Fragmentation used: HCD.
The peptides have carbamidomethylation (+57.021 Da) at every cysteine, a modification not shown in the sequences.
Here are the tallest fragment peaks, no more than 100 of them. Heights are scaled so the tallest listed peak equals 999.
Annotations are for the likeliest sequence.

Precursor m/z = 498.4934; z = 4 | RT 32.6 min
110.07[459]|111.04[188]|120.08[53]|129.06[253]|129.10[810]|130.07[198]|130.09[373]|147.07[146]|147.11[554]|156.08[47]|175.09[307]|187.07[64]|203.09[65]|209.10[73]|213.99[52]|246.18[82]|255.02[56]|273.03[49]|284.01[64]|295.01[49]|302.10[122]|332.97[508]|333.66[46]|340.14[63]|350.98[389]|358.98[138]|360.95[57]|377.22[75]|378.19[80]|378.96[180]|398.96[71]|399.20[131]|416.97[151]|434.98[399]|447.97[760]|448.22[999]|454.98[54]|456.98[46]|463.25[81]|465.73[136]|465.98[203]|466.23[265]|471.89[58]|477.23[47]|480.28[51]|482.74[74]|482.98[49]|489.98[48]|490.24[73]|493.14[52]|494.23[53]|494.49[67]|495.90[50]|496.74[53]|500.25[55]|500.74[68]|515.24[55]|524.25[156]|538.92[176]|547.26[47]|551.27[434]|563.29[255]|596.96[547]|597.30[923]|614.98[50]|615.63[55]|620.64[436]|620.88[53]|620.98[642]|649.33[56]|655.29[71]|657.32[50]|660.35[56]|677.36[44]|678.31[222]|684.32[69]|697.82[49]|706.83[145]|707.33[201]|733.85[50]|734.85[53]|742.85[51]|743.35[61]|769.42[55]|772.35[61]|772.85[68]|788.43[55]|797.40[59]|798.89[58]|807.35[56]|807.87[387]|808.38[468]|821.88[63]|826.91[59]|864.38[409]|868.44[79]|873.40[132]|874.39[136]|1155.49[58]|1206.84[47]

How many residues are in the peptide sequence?
A total of 18 residues.

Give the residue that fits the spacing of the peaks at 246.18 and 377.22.
For a gap of 131.04, the match is methionine (M), with residue mass 131.04.

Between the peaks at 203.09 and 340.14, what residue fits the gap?
Peak-to-peak difference 137.05; matches histidine (H), residue mass 137.06.

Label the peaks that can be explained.
147.11 [y1+]; 246.18 [y2+]; 377.22 [y3+]; 563.29 [y5+]; 678.31 [y6+]; 807.35 [y7+]; 864.38 [y8+]; 496.74 [y9++]; 551.27 [y15+++]; 596.96 [y16+++]; 447.97 [y16++++]; 620.64 [y17+++]; 465.73 [y17++++]; 203.09 [b2+]; 340.14 [b3+]; 500.25 [b9++]; 657.32 [b12++]; 743.35 [b14++]; 495.90 [b14+++]; 807.87 [b15++]; 538.92 [b15+++]; 873.40 [b16++]; 129.10 [y1-H2O+]; 130.09 [y1-NH3+]; 175.09 [a2+]; 494.23 [prec-NH3++++]; 302.10 [internal GED]; 490.24 [internal REGF]; 110.07 [imm(H)]; 120.08 [imm(F)]; 448.22 [y16++++ iso1]; 465.98 [y17++++ iso1]; 466.23 [y17++++ iso2]; 494.49 [prec-NH3++++ iso1]; 597.30 [y16+++ iso1]; 620.98 [y17+++ iso1]; 808.38 [b15++ iso1]

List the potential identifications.
MAHGREGFLKGEDGEMVK (confidence 99%)